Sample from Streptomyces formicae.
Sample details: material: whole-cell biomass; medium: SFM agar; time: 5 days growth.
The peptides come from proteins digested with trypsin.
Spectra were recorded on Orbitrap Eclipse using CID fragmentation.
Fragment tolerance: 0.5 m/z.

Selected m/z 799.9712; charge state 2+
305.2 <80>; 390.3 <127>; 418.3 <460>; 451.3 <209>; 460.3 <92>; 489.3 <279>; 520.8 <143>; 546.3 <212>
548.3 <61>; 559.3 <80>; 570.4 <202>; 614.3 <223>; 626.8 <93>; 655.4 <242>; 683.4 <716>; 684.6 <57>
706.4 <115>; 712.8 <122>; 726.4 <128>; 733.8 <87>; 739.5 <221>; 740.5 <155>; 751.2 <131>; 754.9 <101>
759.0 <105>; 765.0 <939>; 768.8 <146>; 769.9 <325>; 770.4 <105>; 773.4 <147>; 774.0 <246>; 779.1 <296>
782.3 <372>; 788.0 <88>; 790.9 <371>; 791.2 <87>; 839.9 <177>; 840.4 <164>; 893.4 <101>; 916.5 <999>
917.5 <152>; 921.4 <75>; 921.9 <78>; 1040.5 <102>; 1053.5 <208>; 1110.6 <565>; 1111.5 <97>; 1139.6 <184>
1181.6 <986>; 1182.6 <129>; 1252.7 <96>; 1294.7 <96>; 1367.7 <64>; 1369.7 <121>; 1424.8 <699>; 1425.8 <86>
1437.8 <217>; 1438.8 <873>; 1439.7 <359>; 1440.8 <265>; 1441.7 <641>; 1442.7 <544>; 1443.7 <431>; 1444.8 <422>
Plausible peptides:
1) (+304.21)-LAGHPIFVLGDR | 99%
Molecular formula: C68[13C]7H120N18[15N]2O18 | Theoretical neutral mass: 1597.9265 Da | Matched intensity: 46% | Protein match: Lipid II isoglutaminyl synthase (glutamine-hydrolyzing) subunit MurT (murT, A0A291Q1J9) | Residues: 350-361 | Order not shown by the fragments: P5-I6, G10-D11
Identified fragments:
y4 460.3
y5 559.3
y6 706.4
y8 916.5
y9 1053.5
y10 1110.6
y11 1181.6
b1 418.3
b2 489.3
b3 546.3
b4 683.4
b6 893.4
b7 1040.5
b7^2 520.8
b8 1139.6
b8^2 570.4
b9 1252.7
b11 1424.8
b11^2 712.8
a1 390.3
a4 655.4
precursor-H2O^2 790.9
b4 M+1 684.6
y8 M+1 917.5
y10 M+1 1111.5
y11 M+1 1182.6
b11 M+1 1425.8